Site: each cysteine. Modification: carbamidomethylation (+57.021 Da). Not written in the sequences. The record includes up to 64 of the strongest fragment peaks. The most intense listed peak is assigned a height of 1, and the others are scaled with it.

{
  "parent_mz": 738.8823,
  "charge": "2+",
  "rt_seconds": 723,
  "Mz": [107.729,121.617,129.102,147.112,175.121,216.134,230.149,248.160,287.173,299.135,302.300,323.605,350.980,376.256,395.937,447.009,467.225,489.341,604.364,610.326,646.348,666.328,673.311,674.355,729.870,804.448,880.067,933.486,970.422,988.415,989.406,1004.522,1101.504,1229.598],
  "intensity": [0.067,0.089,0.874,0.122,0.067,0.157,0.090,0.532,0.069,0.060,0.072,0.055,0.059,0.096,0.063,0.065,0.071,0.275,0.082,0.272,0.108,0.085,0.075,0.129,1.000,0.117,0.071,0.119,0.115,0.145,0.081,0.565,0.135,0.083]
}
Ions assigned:
729.870	p-H2O(2+)
129.102	y1-H2O
1004.522	y9
248.160	y2
489.341	y4
610.326	y11(2+)
216.134	internal-SK
988.415	b10
1101.504	b11
674.355	y13(2+)
147.112	y1
933.486	y8
804.448	y7
970.422	b10-H2O
376.256	y3
230.149	y2-H2O
1229.598	b12
604.364	y5
673.311	b7
Possible identities:
1. EGASKAEAEDIKTK	very strong, 99%
Mods: none
Matched intensity: 82%
Bond coverage: 10 of 13
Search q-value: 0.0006
Order not shown by the fragments: G2-A3, S4-K5, A8-E9

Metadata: The protein sample was treated with trypsin for digestion.